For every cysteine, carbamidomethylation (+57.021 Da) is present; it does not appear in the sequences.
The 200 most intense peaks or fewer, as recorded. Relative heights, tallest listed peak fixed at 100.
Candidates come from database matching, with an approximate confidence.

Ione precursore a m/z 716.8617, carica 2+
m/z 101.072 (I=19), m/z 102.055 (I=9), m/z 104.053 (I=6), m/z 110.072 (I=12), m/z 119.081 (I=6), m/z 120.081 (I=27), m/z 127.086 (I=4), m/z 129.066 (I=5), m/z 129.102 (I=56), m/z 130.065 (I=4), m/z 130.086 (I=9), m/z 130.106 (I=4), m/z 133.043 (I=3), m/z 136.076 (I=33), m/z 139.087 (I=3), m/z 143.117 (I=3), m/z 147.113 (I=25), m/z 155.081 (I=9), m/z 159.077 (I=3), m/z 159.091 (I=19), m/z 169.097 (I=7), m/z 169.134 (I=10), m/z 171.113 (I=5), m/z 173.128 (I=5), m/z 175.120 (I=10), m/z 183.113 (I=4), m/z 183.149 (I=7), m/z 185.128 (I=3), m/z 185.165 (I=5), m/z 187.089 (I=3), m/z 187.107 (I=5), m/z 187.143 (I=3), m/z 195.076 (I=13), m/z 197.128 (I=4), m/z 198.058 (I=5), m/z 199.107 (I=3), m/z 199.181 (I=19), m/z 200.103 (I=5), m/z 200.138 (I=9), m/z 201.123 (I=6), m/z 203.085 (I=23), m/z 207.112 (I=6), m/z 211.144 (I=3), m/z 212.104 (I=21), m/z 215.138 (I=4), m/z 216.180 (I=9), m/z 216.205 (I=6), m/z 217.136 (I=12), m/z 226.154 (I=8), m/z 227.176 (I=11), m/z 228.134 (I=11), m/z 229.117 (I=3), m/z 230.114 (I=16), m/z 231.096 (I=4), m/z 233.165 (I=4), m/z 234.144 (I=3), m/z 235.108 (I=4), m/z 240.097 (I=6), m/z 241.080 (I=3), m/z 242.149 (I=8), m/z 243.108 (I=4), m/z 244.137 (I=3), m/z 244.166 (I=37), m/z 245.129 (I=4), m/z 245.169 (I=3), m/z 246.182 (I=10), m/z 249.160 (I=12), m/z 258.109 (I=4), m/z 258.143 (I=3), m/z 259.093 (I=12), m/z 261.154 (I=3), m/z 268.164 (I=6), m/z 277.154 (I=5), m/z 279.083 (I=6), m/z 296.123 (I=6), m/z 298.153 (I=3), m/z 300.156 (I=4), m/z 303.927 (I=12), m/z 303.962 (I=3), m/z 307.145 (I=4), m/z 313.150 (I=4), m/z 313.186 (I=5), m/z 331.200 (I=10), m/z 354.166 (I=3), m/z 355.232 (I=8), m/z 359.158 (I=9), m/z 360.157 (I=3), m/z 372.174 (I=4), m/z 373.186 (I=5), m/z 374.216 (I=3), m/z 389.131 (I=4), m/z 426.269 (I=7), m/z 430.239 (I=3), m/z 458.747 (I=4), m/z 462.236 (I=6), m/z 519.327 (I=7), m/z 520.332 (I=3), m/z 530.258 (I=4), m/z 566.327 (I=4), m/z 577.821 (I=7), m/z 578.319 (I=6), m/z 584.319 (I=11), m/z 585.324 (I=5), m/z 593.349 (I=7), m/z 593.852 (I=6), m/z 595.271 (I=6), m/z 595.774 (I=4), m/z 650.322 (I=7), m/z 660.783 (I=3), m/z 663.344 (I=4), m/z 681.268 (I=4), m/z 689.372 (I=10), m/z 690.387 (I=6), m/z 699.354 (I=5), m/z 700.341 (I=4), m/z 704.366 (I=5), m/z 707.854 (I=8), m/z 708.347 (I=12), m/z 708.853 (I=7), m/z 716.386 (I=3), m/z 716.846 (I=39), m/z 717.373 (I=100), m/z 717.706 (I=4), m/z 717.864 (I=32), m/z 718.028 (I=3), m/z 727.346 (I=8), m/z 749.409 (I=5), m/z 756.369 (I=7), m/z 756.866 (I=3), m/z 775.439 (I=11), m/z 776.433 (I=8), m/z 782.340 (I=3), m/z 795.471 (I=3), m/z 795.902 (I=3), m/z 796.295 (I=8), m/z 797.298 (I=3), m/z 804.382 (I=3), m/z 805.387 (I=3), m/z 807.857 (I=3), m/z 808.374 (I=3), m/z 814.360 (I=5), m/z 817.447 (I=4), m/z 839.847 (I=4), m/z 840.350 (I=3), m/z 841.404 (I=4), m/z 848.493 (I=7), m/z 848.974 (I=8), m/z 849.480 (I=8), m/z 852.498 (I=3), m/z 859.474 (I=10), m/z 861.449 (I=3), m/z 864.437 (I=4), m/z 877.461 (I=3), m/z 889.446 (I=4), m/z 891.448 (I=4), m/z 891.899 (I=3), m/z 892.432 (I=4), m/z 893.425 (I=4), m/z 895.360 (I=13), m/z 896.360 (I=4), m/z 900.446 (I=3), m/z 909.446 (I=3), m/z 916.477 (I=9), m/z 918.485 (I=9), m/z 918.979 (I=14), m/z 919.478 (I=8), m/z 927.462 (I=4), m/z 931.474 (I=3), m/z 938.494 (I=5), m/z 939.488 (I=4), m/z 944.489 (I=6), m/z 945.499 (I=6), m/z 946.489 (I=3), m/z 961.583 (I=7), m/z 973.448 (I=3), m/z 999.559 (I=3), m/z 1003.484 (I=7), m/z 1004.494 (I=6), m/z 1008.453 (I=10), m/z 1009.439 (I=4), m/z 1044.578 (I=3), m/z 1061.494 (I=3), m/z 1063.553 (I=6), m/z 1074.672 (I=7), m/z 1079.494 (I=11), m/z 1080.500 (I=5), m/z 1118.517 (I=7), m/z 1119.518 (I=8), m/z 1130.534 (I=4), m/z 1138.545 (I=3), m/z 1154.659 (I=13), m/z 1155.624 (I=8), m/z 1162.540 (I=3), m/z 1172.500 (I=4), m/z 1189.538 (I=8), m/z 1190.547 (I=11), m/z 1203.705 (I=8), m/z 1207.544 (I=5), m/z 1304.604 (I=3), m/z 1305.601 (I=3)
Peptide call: KWDNGTFPGWPK
ID confidence: 90%
Alternative assignments: none close
Formula: C69H93N17O17 | Theoretical neutral mass: 1431.6935 Da | Bond coverage: 8 of 11 | Protein: Splicing factor 3A subunit 3 (Sf3a3, Q9D554) | Location: 220-231 | Observed mass: 1431.709 Da | Stretches of unproven order: G5-F7, P8-G9
Explained peaks: 120.081 = imm. F; 129.102 = y1-H2O; 130.086 = y1-NH3; 130.106 = y1-H2O M+1; 147.113 = y1; 159.091 = imm. W; 226.154 = y2-H2O; 244.166 = y2; 245.169 = y2 M+1; 298.153 = b2-NH3; 430.239 = y3; 584.319 = y5; 585.324 = y5 M+1; 595.271 = b10(2+); 595.774 = b10(2+) M+1; 707.854 = prec-H2O(2+); 708.347 = prec-NH3(2+); 708.853 = prec-NH3(2+) M+1; 889.446 = y8; 1003.484 = y9; 1004.494 = y9 M+1; 1118.517 = y10; 1119.518 = y10 M+1; 1172.500 = b10-NH3; 1189.538 = b10; 1190.547 = b10 M+1; 1304.604 = y11; 1305.601 = y11 M+1

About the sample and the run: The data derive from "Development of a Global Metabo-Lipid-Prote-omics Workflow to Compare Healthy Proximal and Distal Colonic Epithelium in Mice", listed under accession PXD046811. The sample analysed here came from Mus musculus. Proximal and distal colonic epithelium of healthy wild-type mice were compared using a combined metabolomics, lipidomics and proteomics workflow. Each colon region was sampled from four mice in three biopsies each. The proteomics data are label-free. Experimental condition: genotype: wild type; health: healthy. Proteins were cut into peptides with trypsin. Fragmentation by HCD; spectra measured on Q Exactive HF-X.